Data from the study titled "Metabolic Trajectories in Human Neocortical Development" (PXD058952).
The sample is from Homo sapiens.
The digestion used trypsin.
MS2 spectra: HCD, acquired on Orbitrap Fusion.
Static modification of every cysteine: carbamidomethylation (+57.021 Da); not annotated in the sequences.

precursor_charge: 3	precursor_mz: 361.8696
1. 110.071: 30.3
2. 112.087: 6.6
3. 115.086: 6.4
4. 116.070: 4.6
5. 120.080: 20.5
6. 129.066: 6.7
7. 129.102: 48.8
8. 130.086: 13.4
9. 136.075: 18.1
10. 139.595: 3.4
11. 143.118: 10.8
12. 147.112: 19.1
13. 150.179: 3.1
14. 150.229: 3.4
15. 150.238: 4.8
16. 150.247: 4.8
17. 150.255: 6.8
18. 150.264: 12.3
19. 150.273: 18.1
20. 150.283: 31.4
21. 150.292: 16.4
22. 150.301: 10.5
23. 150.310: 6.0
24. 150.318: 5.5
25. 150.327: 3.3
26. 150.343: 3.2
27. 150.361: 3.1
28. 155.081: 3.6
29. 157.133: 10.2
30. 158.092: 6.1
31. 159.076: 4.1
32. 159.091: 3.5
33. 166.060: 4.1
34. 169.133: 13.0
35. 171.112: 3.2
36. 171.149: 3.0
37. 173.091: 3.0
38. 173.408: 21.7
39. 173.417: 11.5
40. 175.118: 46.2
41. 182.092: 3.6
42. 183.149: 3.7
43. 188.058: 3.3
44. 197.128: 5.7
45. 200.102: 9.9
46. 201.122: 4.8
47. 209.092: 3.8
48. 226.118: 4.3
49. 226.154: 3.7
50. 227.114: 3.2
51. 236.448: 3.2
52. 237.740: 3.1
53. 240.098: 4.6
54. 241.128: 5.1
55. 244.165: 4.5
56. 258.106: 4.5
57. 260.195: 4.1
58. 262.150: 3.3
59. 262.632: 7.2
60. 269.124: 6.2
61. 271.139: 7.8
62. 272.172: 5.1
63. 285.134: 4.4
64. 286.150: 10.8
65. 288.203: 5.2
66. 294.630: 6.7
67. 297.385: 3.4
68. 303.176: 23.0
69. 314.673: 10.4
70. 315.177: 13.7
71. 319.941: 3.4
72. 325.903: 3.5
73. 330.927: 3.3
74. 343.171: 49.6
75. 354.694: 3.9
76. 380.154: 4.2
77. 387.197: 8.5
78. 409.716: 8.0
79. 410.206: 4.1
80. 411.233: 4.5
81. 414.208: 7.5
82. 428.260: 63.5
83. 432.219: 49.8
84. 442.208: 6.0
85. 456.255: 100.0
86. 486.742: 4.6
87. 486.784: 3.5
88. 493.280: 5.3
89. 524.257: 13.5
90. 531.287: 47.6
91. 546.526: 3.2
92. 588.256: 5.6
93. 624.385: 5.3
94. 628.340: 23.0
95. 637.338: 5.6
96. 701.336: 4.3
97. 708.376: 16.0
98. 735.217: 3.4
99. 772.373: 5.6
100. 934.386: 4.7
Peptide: REGLPVEQR, 99%
Mods: none
Molecular formula: C45H78N16O15
Matched intensity: 42%
Backbone bonds with an ion: 7 of 8
From protein: Alpha-ketoglutarate-dependent dioxygenase FTO (FTO, Q9C0B1)
Protein positions: 423-431
Taxon: Homo sapiens
Neutral mass: 1082.587 Da
Order not fixed by the main ion series: R1-E2
Annotated peaks: immonium R-NH3 at 112.09, y1-NH3 at 158.09, y1 at 175.12, b2-NH3 at 269.12, b2 at 286.15, y2 at 303.18, y5++ at 314.67, a3 at 315.18, b3 at 343.17, y3-H2O at 414.21, a4 at 428.26, y3 at 432.22, b4 at 456.26, y4 at 531.29, y5 at 628.34